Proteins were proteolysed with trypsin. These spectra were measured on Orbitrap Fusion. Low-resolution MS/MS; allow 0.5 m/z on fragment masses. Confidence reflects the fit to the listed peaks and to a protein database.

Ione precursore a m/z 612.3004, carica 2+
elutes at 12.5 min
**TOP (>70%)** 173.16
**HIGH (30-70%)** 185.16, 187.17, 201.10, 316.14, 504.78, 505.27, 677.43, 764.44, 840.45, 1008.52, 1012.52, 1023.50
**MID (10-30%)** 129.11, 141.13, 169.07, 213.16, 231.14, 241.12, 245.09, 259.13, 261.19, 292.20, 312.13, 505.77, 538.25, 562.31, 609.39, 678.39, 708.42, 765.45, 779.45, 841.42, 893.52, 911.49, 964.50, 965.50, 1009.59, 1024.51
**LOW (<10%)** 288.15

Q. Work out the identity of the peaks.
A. [(261.19, "y2+"), (538.25, "y4+"), (609.39, "y5+"), (708.42, "y6+"), (779.45, "y7+"), (1023.50, "y9+"), (201.10, "b2+"), (316.14, "b3+"), (173.16, "a2+"), (288.15, "a3+"), (1024.51, "y9+ 13C")]

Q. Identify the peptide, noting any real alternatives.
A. SIDEAVANYKN [almost certain]

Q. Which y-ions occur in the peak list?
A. y2, y4, y5, y6, y7 and y9.

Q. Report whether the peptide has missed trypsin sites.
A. 1 skipped, after K10.

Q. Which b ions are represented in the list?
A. b2 and b3.